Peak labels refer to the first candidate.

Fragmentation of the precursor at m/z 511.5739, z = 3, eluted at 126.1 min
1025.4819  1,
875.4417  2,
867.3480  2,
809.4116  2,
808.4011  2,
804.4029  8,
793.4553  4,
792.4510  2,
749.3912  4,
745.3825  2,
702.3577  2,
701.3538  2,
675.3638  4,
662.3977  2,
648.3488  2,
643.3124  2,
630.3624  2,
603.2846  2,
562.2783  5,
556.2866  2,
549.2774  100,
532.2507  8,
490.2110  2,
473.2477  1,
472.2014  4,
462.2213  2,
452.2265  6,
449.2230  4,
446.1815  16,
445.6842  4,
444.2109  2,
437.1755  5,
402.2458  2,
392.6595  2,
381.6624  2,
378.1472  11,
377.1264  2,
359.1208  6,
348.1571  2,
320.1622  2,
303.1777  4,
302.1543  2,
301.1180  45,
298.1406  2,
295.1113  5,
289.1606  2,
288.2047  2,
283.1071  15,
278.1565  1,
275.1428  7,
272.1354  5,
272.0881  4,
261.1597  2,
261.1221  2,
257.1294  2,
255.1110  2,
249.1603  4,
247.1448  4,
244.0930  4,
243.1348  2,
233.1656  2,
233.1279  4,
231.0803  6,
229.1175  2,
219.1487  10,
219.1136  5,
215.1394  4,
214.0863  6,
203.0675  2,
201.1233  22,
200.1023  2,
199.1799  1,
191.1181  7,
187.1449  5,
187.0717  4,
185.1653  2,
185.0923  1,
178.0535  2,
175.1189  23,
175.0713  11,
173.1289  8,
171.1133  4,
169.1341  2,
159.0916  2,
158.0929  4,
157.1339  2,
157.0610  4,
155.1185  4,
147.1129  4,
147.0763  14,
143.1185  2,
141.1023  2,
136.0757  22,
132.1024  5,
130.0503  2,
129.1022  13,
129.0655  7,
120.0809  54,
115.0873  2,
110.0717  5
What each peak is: immonium F = 120.0809; immonium Y = 136.0757; a2 = 147.0763; b2-H2O = 157.0610; y1-NH3 = 158.0929; internal SI-CO = 173.1289; b2 = 175.0713; y1 = 175.1189; internal SI = 201.1233; internal SD = 203.0675; internal PY-CO = 233.1279; internal IF-CO = 233.1656; internal PY = 261.1221; internal IF = 261.1597; b3-H2O = 272.0881; y2-NH3 = 272.1354; y4++ = 275.1428; y2 = 289.1606; internal FM[Oxidation] = 295.1113; internal M[Oxidation]TV = 348.1571; b4-H2O = 359.1208; b4 = 377.1264; y3 = 452.2265; a5 = 462.2213; b5-H2O = 472.2014; b5 = 490.2110; y4-NH3 = 532.2507; y4 = 549.2774; y5 = 648.3488; y6 = 749.3912; b8-H2O = 867.3480; y8-H2O = 1025.4819
Call: SSDSIFM[Oxidation]TVPYNR
Estimated confidence: confident, 99%
Elemental formula: C66H101N17O23S; Calculated monoisotopic mass: 1531.6977 Da; Precursor error: +1.4 ppm; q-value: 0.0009; Measured neutral mass: 1531.700 Da; Order not shown by the fragments: D3-S4, F6-M7

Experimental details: The sample under study is from Phormidium sp. OSCR. Conditions of this sample: material: cell pellet; treatment: 13C-bicarbonate (2% 13C); setting: stirred photobioreactor, 16:8 h light:dark. Protein cleavage by trypsin. Fragment spectra were generated by HCD and measured on Q Exactive.